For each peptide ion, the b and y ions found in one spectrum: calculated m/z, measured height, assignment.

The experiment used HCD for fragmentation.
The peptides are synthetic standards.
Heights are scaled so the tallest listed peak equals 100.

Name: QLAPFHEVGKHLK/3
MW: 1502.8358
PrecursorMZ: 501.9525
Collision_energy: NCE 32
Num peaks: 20
147.113 22 y_1
242.150 9 b_2
260.197 18 y_2
291.690 2 y_5++
313.187 5 b_3
341.224 4 y_6++
397.256 19 y_3
405.745 4 y_7++
474.275 54 y_8++
525.351 2 y_4
547.809 32 y_9++
557.308 1 b_5
582.372 26 y_5
596.335 100 y_10++
631.854 59 y_11++
679.372 7 b_12++
681.441 30 y_6
810.483 30 y_7
947.542 14 y_8
1094.611 4 y_9

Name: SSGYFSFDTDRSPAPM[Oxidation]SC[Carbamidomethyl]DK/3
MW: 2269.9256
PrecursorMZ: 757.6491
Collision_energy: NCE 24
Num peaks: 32
147.113 4 y_1
175.071 30 b_2
232.093 18 b_3
262.140 2 y_2
377.149 13 y_6++
395.156 26 b_4
422.170 2 y_3
461.194 4 y_8++
509.202 2 y_4
542.225 12 b_5
582.760 4 y_10++
629.257 2 b_6
632.267 1 b_11++
640.274 4 y_11++
675.784 1 b_12++
690.798 13 y_12++
724.310 1 b_13++
748.311 28 y_13++
753.291 14 y_6
759.828 1 b_14++
776.325 1 b_7
821.845 36 y_14++
824.328 2 y_7
865.361 91 y_15++
921.380 5 y_8
938.896 100 y_16++
1008.412 2 y_9
1020.427 13 y_17++
1048.938 37 y_18++
1092.454 2 y_19++
1164.514 1 y_10
1380.588 1 y_12

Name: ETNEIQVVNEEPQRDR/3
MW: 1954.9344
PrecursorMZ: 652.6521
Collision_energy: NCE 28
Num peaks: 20
175.119 5 y_1
231.098 4 b_2
290.146 1 y_2
336.183 2 y_5++
345.140 3 b_3
400.704 2 y_6++
465.225 2 y_7++
474.183 4 b_4
522.247 10 y_8++
571.781 27 y_9++
587.267 1 b_5
621.315 36 y_10++
671.358 2 y_5
685.345 100 y_11++
715.326 1 b_6
741.887 52 y_12++
800.401 1 y_6
806.408 16 y_13++
863.429 26 y_14++
913.953 2 y_15++

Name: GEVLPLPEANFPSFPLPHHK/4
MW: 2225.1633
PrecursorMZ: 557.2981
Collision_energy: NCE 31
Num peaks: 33
147.113 4 y_1
187.071 43 b_2
259.645 4 y_4++
284.172 17 y_2
286.140 58 b_3
353.863 5 y_9+++
364.714 21 y_6++
399.224 21 b_4
421.231 5 y_3
438.248 7 y_7++
481.764 1 y_8++
496.277 19 b_5
518.283 60 y_4
530.290 34 y_9++
539.944 3 y_14+++
603.825 7 y_10++
609.361 13 b_6
631.367 5 y_5
660.846 2 y_11++
696.365 6 y_12++
728.420 100 y_6
760.886 5 y_13++
809.412 34 y_14++
835.456 2 b_8
865.954 3 y_15++
875.489 10 y_7
914.481 5 y_16++
962.521 11 y_8
1020.536 5 b_10
1059.573 34 y_9
1206.642 3 y_10
1320.685 1 y_11
1391.722 2 y_12

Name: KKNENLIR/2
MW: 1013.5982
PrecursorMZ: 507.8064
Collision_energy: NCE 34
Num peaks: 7
175.119 60 y_1
288.203 100 y_2
364.208 5 b_6++
420.751 1 b_7++
614.326 2 b_5
727.410 66 b_6
840.494 14 b_7